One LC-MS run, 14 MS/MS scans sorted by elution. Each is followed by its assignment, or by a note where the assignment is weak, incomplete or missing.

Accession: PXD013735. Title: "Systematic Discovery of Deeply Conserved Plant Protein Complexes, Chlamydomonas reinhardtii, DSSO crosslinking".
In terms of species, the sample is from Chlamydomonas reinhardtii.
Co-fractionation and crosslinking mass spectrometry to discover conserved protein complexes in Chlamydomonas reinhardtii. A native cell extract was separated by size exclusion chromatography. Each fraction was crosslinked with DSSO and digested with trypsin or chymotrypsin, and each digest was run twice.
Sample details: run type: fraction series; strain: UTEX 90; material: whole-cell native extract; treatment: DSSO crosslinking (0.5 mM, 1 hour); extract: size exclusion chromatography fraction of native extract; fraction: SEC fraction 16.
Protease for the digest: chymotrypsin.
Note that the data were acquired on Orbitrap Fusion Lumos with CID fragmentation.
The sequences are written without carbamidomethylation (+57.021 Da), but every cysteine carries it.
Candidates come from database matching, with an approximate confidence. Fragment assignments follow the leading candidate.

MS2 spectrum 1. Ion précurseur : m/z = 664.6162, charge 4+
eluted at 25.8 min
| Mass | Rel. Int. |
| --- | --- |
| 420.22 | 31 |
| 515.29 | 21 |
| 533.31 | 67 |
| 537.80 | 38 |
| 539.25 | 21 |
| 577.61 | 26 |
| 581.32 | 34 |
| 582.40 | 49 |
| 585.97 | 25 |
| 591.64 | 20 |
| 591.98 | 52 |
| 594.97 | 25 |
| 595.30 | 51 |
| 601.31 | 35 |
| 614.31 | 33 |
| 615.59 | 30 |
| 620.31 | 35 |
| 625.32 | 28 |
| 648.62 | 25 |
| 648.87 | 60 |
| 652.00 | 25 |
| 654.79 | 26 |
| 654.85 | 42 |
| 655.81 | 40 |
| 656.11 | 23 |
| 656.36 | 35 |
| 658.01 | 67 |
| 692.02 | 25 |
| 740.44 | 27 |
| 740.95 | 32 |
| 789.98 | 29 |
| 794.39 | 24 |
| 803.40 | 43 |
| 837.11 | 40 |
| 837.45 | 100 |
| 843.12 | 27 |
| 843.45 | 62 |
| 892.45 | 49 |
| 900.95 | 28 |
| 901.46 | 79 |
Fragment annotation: 539.25 = b10++; 582.40 = y5; 648.62 = p-CH4SO++++; 648.87 = p-CH4SO++++ iso1; 692.02 = b19+++; 740.44 = y13++; 740.95 = y13++ iso1; 789.98 = y14++; 837.11 = b23+++; 837.45 = b23+++ iso1; 843.12 = y23+++; 843.45 = y23+++ iso1
Sequence: KAEAISSENM(+15.99)VLNEKGEKVPLPKK
Confidence: possible

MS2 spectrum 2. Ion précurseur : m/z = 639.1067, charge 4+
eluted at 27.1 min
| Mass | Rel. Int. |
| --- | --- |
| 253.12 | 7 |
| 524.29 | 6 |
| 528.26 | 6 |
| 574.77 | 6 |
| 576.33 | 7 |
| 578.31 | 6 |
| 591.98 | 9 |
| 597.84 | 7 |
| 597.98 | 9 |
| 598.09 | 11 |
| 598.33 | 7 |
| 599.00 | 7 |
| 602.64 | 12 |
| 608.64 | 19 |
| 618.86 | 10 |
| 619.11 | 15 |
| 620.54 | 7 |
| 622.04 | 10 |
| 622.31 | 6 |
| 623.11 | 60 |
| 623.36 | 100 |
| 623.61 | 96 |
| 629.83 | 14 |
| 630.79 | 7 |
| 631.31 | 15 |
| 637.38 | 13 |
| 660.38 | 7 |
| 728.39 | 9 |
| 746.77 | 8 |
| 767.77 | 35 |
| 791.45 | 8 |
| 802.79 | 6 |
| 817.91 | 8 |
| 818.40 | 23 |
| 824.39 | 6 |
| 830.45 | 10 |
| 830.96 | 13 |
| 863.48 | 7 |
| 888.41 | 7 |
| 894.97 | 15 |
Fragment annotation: 253.12 = y2; 524.29 = b5; 598.33 = b16+++; 623.11 = p-CH4SO++++; 623.36 = p-CH4SO++++ iso1; 623.61 = p-CH4SO++++ iso2; 637.38 = b6; 767.77 = b21+++; 830.45 = y15++; 830.96 = y15++ iso1; 894.97 = y16++
Sequence: RQPAALKEGEVGPM(+15.99)RRPVLAKSF
Confidence: probable
Mods: oxidation on M14 | Molecular formula: C112H189N35O31S | Backbone bonds with an ion: 6 of 22

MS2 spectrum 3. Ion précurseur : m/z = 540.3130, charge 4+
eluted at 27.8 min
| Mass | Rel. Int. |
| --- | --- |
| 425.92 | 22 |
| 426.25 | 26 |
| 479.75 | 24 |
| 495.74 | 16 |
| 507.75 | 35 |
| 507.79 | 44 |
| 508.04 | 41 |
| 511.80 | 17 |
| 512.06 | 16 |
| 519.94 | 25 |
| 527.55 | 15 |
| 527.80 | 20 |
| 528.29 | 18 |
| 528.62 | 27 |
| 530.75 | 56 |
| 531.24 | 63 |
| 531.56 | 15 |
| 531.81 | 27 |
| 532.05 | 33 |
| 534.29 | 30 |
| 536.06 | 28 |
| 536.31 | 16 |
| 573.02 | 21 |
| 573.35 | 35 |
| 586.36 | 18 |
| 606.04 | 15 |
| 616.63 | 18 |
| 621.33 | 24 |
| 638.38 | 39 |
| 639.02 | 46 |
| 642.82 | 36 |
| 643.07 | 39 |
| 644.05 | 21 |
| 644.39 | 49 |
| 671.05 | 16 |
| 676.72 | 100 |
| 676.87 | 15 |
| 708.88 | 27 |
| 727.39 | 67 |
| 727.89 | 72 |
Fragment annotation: 425.92 = y12+++; 426.25 = y8++; 511.80 = y19++++; 512.06 = y19++++ iso1; 536.06 = p-NH3++++; 536.31 = p-NH3++++ iso1; 573.02 = y16+++; 573.35 = y16+++ iso1; 586.36 = y5; 606.04 = y17+++; 638.38 = y12++; 644.05 = y18+++; 644.39 = y18+++ iso1
Sequence: NNNVLSKIPKAQPPAPKKVD
Confidence: probable
Mods: none | Molecular formula: C96H164N28O28 | Backbone bonds with an ion: 7 of 19

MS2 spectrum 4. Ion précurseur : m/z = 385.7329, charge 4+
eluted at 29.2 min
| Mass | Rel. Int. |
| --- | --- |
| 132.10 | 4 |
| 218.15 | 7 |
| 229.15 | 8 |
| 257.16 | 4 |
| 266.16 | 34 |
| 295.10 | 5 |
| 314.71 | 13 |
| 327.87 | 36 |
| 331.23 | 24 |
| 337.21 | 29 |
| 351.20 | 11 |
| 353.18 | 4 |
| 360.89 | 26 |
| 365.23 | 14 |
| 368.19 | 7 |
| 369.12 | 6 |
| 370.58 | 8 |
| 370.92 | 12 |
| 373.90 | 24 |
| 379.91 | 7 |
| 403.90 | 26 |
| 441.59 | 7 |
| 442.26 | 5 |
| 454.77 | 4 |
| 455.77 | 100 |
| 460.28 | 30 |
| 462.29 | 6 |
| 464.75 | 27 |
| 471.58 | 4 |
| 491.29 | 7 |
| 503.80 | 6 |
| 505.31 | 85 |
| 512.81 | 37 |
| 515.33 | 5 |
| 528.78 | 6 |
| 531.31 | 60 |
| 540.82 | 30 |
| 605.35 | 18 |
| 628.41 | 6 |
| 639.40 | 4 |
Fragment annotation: 218.15 = y2; 257.16 = y5-H2O++; 266.16 = y5++; 331.23 = y3; 337.21 = b9+++; 360.89 = b10+++; 403.90 = b11+++; 441.59 = b12+++; 442.26 = y4-H2O; 455.77 = b8++; 460.28 = y4; 505.31 = b9++; 531.31 = y5; 540.82 = b10++; 605.35 = b11++
Sequence: KKKPLEDAVAELAK
Confidence: probable
Mods: none | Molecular formula: C69H122N18O21 | Backbone bonds with an ion: 5 of 13

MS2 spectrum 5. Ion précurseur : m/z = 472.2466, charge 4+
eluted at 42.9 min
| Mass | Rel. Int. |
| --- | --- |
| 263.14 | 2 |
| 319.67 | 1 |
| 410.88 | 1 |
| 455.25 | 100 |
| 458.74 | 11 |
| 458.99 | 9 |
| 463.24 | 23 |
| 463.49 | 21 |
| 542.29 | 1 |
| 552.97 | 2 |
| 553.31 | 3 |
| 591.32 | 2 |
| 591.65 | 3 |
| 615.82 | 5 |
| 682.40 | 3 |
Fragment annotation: 319.67 = b6-H2O++; 410.88 = y10+++; 542.29 = y9++; 615.82 = y10++
Sequence: ERLAGEFDKLSTTQKY
Confidence: possible

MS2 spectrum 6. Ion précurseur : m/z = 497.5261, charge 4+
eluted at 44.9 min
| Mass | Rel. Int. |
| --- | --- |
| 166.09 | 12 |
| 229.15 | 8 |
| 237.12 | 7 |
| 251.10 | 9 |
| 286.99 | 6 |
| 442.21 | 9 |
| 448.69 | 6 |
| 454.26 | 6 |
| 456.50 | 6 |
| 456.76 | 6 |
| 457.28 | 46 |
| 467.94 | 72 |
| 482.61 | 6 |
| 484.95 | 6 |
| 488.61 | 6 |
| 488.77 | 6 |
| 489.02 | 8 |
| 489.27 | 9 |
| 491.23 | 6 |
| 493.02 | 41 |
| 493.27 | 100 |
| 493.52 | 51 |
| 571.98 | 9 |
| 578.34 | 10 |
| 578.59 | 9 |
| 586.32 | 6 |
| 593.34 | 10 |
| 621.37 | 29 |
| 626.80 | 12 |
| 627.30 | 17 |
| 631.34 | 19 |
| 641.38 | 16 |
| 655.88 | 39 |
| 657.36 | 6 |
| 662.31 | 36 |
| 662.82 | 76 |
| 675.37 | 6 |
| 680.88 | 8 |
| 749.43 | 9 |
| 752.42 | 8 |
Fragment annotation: 166.09 = y1; 493.02 = p-H2O++++; 493.27 = p-NH3++++; 493.52 = p-NH3++++ iso1; 675.37 = b11-NH3++; 749.43 = y6
Sequence: QAERLQQLRDKVAERF
Confidence: possible

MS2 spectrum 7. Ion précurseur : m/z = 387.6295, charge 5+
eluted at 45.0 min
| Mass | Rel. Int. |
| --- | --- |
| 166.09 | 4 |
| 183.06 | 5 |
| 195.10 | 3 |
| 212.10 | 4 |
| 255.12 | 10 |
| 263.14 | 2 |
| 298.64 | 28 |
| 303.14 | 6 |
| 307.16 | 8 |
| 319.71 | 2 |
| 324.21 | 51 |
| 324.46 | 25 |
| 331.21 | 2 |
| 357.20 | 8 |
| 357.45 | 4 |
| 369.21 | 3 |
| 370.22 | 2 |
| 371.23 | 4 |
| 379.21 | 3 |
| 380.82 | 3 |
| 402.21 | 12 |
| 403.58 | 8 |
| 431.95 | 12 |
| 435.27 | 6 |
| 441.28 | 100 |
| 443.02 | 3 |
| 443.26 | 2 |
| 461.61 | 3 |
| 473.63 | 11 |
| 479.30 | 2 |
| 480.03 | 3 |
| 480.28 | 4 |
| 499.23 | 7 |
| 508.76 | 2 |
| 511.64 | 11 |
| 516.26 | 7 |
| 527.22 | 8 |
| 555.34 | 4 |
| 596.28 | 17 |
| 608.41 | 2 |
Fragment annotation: 166.09 = y1; 212.10 = int. PN; 298.64 = y5-NH3++; 303.14 = y2; 307.16 = y5++; 402.21 = y3; 403.58 = b12+++; 441.28 = b13+++; 473.63 = b14+++; 499.23 = y4-NH3; 511.64 = b15+++; 516.26 = y4; 596.28 = y5-NH3
Sequence: VIKPGKGTKLGEIPNVHF
Confidence: probable
Mods: none | Molecular formula: C90H148N24O23 | Backbone bonds with an ion: 6 of 17

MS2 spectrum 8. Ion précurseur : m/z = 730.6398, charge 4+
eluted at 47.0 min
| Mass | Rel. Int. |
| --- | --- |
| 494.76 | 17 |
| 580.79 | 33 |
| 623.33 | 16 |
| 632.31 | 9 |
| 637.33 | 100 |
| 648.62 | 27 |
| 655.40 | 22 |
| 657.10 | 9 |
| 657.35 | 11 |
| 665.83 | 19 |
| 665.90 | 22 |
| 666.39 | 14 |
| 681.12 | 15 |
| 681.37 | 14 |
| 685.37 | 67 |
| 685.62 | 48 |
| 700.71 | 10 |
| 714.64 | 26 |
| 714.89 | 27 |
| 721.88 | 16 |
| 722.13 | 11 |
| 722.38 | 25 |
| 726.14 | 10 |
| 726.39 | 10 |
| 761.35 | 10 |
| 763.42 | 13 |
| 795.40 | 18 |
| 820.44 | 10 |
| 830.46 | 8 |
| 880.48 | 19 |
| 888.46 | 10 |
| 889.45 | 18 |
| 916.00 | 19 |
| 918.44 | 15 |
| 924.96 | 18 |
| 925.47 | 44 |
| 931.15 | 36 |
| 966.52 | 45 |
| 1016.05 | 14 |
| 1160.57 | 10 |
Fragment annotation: 494.76 = b8++; 632.31 = b5; 700.71 = b19+++; 714.64 = p-CH4SO++++; 714.89 = y12-NH3++; 726.14 = p-H2O++++; 726.39 = p-NH3++++; 761.35 = b6; 763.42 = y20+++; 795.40 = b14++; 820.44 = y6; 880.48 = y15++; 888.46 = y23+++; 889.45 = b7; 916.00 = y16++; 931.15 = y24+++; 966.52 = y17++; 1016.05 = y18++
Sequence: KQVM(+15.99)EEKVTATNVDIARVAPKYHLY
Confidence: probable
Mods: oxidation on M4 | Molecular formula: C130H211N35O39S | Backbone bonds with an ion: 10 of 24

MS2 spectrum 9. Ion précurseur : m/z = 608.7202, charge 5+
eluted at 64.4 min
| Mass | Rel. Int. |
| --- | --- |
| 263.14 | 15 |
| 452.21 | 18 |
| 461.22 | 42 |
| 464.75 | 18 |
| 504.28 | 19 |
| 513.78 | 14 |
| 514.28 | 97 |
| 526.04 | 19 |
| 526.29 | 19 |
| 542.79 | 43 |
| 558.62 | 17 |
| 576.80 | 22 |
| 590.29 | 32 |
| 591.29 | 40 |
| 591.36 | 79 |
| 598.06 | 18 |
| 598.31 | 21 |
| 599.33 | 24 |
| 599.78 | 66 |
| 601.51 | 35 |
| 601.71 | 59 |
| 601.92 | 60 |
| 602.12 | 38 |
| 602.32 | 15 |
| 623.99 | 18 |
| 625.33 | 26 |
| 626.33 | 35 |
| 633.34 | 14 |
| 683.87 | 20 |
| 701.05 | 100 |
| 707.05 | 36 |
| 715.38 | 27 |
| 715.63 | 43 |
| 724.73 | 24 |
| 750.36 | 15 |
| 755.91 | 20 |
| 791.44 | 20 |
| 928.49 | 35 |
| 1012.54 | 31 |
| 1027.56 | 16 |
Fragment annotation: 263.14 = y2-H2O; 452.21 = b9-H2O++; 461.22 = b9++; 558.62 = b16+++; 576.80 = y11++; 633.34 = y12++; 683.87 = y13++; 707.05 = y20+++
Sequence: AKSM(+15.99)DTSLAPDKVELATISRDAASGKVVY
Confidence: possible

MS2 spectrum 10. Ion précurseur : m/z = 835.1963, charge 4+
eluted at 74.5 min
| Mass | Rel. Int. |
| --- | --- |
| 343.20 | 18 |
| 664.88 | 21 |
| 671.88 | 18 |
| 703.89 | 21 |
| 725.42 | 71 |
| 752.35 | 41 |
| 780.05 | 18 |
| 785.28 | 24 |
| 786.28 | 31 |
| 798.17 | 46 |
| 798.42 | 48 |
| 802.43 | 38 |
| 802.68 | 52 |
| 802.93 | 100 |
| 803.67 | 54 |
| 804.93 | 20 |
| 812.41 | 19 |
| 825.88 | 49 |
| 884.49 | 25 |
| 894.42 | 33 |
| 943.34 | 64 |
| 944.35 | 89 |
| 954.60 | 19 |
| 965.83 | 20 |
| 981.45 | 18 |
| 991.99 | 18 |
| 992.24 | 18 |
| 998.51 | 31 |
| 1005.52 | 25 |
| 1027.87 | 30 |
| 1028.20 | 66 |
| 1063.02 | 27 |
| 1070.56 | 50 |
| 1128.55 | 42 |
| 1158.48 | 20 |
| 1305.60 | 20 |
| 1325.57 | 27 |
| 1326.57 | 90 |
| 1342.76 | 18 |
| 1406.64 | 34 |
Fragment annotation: 343.20 = int. KVD; 664.88 = b12++; 671.88 = y12++; 804.93 = y14++; 954.60 = b9; 965.83 = b26+++; 998.51 = b18++; 1005.52 = y18++; 1027.87 = y28+++; 1028.20 = y28+++ iso1; 1063.02 = y19++; 1070.56 = y29+++; 1128.55 = y20++; 1342.76 = y12
Sequence: KKVDSVIIAKMDGTENEHPEIEVKGFPTIL
Confidence: probable
Mods: none | Molecular formula: C149H245N37O47S | Backbone bonds with an ion: 9 of 29

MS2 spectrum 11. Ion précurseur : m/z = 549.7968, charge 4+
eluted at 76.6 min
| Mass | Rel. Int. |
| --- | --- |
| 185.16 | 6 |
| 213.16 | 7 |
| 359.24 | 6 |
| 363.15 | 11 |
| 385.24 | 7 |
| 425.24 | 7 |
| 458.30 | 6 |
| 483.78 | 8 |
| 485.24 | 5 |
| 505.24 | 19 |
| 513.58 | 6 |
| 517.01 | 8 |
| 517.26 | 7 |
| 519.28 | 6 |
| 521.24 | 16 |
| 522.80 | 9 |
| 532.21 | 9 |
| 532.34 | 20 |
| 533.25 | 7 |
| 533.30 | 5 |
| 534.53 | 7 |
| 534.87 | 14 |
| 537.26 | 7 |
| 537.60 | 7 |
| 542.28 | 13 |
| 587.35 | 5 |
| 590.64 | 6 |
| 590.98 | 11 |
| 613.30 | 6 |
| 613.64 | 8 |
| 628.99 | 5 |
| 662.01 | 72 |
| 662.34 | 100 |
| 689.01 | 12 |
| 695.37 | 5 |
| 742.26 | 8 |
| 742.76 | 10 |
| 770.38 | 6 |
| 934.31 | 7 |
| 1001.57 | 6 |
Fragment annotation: 185.16 = a2; 213.16 = b2; 519.28 = b14+++; 590.64 = y15+++; 590.98 = y15+++ iso1; 628.99 = y16+++; 662.01 = y17+++; 662.34 = y17+++ iso1
Sequence: LVVDSKTSARQIEQAFKEF
Confidence: possible

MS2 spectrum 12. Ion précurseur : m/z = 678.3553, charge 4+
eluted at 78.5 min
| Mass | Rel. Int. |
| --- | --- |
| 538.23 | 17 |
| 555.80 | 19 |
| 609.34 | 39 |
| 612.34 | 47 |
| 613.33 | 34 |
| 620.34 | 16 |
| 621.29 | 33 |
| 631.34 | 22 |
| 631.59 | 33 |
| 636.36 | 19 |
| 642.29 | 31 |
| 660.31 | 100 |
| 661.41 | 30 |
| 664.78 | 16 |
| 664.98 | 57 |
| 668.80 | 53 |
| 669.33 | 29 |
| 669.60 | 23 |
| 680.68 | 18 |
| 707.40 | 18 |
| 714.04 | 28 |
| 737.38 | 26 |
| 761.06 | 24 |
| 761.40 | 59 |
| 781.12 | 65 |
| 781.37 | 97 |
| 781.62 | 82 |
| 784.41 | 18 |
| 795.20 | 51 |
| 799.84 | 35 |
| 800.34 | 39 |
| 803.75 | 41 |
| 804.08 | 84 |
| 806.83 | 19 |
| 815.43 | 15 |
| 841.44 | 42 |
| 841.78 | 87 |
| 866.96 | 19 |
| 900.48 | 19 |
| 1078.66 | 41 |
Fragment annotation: 631.34 = y22++++; 631.59 = y22++++ iso1; 680.68 = b19+++; 737.38 = y19+++; 761.06 = y20+++; 761.40 = y20+++ iso1; 784.41 = y13++; 803.75 = y21+++; 804.08 = y21+++ iso1; 841.44 = y22+++; 841.78 = y22+++ iso1
Sequence: STLQAAVARNMNESLKVPEFRVSY
Confidence: probable
Mods: none | Molecular formula: C118H192N34O37S | Backbone bonds with an ion: 6 of 23

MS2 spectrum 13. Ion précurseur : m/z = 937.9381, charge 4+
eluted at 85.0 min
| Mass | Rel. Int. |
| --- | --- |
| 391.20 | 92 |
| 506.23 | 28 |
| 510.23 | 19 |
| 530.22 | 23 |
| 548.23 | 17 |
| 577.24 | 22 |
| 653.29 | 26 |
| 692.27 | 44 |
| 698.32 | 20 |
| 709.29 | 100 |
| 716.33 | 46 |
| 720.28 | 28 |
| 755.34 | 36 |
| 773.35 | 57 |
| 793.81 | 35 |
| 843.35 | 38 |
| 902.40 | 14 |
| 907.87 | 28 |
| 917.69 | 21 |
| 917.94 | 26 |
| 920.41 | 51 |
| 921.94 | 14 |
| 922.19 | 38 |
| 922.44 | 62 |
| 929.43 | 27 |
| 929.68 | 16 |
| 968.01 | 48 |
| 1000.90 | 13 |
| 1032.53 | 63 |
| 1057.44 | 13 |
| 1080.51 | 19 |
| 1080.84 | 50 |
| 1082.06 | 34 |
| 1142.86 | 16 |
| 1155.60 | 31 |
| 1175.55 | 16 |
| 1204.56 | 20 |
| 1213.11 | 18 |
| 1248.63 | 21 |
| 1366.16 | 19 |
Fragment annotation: 510.23 = b5; 720.28 = b14++; 793.81 = b15++; 843.35 = b16++; 907.87 = b17++; 921.94 = p-CH4SO++++; 922.19 = p-CH4SO++++ iso1; 922.44 = p-CH4SO++++ iso2; 968.01 = y17++; 1000.90 = b19++; 1032.53 = y18++; 1057.44 = b20++; 1080.51 = y29+++; 1080.84 = y29+++ iso1; 1082.06 = y19++; 1155.60 = y20++; 1175.55 = y32+++; 1204.56 = y33+++; 1213.11 = y21++; 1248.63 = y22++
Sequence: HSVADEHGDASM(+15.99)ADFVEGELLNEQVEAVKKVSEY
Confidence: probable
Mods: oxidation on M12 | Molecular formula: C160H246N42O60S | Backbone bonds with an ion: 11 of 33

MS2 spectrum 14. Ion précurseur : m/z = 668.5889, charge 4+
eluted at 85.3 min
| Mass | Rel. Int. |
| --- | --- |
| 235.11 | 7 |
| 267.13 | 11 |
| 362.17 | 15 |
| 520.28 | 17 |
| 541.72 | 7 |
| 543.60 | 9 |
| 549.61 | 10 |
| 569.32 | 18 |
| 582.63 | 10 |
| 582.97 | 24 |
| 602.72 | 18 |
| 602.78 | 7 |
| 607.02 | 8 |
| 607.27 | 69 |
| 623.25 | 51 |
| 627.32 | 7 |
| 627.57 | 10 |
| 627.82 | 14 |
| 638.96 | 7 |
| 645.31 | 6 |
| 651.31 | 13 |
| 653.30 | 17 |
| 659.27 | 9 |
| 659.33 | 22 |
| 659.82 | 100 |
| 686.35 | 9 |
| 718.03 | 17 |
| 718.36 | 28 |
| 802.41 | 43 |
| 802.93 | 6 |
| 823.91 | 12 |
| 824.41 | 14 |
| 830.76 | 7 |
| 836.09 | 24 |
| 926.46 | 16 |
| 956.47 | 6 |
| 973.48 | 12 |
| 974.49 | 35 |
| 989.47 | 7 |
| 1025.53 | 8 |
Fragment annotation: 267.13 = y2; 520.28 = y5; 549.61 = b14+++; 582.63 = b15+++; 602.78 = b10++; 659.33 = b11++; 718.03 = b18+++; 718.36 = b18+++ iso1; 802.41 = b21+++; 823.91 = b14++; 824.41 = b14++ iso1; 836.09 = b22+++; 926.46 = y8; 1025.53 = y9
Sequence: CGKCRQIGPFLDTLVDKYPGVTF
Confidence: probable
Mods: only the fixed ones | Molecular formula: C120H187N31O34S2 | Backbone bonds with an ion: 7 of 22